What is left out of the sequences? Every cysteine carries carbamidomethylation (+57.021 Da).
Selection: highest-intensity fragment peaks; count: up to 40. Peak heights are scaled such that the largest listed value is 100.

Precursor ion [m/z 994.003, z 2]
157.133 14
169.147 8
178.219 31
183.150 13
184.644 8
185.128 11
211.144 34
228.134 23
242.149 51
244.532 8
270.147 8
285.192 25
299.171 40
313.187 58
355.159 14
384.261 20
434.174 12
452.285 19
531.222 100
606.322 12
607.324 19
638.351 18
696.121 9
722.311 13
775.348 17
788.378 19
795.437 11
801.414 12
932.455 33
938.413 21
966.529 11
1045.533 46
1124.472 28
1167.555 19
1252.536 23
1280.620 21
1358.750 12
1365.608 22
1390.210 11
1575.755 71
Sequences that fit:
#1 AIGAVPLIQGEYMIP(ox)CE(-h2o)K, probability 90%
Modifications: oxidation on P15 and dehydration on E17 | Formula: C89H143N21O26S2 | Monoisotopic mass: 1985.9955 Da | Intensity explained: 64% | Protein match: Cathepsin D (CTSD, P07339) | Order not shown by the fragments: A1-I2, P6-L7, G10-E11, M13-I14, P15-K18
Fragment matches:
157.133 14 a2
169.147 8 n/a
178.219 31 n/a
183.150 13 int. PL-CO
184.644 8 n/a
185.128 11 b2
211.144 34 int. PL
228.134 23 int. GAV
242.149 51 b3
244.532 8 n/a
270.147 8 n/a
285.192 25 a4
299.171 40 int. IQG
313.187 58 b4
355.159 14 n/a
384.261 20 n/a
434.174 12 n/a
452.285 19 int. PLIQ
531.222 100 y4
606.322 12 n/a
607.324 19 n/a
638.351 18 int. PLIQGE
696.121 9 n/a
722.311 13 n/a
775.348 17 y6
788.378 19 y13^2+
795.437 11 n/a
801.414 12 n/a
932.455 33 n/a
938.413 21 y7
966.529 11 n/a
1045.533 46 n/a
1124.472 28 y9
1167.555 19 n/a
1252.536 23 y10
1280.620 21 n/a
1358.750 12 n/a
1365.608 22 y11
1390.210 11 n/a
1575.755 71 y13

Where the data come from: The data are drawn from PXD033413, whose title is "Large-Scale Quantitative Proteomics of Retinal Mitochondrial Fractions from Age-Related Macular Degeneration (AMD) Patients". Taxonomy: Homo sapiens. Digestion enzyme: trypsin. The instrument was Orbitrap Fusion Lumos.